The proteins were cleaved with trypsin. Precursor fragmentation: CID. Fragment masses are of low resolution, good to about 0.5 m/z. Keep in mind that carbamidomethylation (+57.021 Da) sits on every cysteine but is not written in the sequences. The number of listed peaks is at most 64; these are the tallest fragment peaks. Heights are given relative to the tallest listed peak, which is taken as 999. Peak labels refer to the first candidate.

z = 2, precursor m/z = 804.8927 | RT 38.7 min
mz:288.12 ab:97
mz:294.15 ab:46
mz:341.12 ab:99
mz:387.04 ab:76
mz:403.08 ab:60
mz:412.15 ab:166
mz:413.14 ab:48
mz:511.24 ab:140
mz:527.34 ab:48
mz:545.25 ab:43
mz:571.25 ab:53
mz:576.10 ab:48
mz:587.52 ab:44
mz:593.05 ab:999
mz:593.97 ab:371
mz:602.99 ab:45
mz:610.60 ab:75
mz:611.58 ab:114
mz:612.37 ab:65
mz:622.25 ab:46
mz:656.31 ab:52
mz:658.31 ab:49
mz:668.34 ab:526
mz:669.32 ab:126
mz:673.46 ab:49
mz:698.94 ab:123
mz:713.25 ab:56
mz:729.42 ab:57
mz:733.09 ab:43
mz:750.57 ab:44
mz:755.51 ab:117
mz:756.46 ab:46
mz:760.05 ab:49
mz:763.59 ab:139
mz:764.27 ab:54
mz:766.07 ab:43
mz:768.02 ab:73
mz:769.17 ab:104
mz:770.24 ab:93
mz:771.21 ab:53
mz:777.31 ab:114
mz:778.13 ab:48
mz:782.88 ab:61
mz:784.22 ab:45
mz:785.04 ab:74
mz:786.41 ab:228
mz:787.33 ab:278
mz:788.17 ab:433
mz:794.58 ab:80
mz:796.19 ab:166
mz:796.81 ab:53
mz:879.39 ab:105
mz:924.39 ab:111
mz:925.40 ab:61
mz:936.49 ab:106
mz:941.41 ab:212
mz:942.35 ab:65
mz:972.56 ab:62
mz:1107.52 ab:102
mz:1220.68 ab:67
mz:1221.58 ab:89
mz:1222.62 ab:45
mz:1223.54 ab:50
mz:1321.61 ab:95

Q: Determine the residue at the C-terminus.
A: R (arginine).

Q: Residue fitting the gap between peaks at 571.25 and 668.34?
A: Observed difference: 97.09. Matching residue: proline (P). Residue mass: 97.05.

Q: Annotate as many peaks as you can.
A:
288.12 → y2 +IR
403.08 → y3 +D
571.25 → y5 +PA
668.34 → y6 +P
879.39 → y8 +PN
936.49 → y9 +G
1107.52 → y11 +GN
698.94 → y13^2 +CE
755.51 → y14^2 +L
941.41 → b9
1321.61 → b13
656.31 → b6-17
713.25 → b7-17
924.39 → b9-17
796.19 → precursor-18^2
669.32 → y6 iso1
925.40 → b9-17 iso1
942.35 → b9 iso1

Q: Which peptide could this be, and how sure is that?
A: VLCEGNGPNPPADIR, near certain

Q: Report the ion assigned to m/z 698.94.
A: The peak at m/z 698.94 comes from y13^2, that is, the last 13 residues (CEGNGPNPPADIR), charge 2+.